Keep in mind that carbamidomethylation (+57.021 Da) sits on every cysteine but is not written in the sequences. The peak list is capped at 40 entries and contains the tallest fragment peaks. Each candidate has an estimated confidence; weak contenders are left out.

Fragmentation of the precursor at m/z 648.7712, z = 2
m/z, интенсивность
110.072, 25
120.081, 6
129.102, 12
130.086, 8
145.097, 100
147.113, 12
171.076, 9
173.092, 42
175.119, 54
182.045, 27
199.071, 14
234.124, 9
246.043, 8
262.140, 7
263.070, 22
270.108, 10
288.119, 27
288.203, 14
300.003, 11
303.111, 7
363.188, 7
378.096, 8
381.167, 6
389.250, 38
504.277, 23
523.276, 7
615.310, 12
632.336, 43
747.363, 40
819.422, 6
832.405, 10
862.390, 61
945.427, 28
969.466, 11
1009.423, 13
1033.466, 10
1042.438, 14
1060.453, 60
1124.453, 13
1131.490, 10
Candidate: TADM[Oxidation]DDQDTLR
How sure: 99%
Chemical formula: C49H81N15O24S | Error: -1.6 ppm | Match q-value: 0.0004
Ions assigned: 145.097 (a(2)) | 173.092 (b(2)) | 175.119 (y(1)) | 263.070 (int. DM[Oxidation]) | 270.108 (b(3)-H2O) | 288.119 (b(3)) | 288.203 (y(2)) | 378.096 (int. DM[Oxidation]D) | 389.250 (y(3)) | 504.277 (y(4)) | 615.310 (y(5)-NH3) | 632.336 (y(5)) | 747.363 (y(6)) | 862.390 (y(7)) | 945.427 (y(8)-CH4SO) | 1009.423 (y(8)) | 1060.453 (y(9)-CH4SO) | 1124.453 (y(9)) | 1131.490 (y(10)-CH4SO)

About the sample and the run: Organisms in this study: Spodoptera frugiperda and Trichoplusia ni. The sample: strain: Sf21; material: cells; extract: tryptic peptides, high pH reversed-phase prefractionated; method: MaxQuant Andromeda peak list, HCD FTMS. Protease for the digest: trypsin. Multiply charged fragments may be listed at their singly charged m/z, since the data were charge-deconvoluted.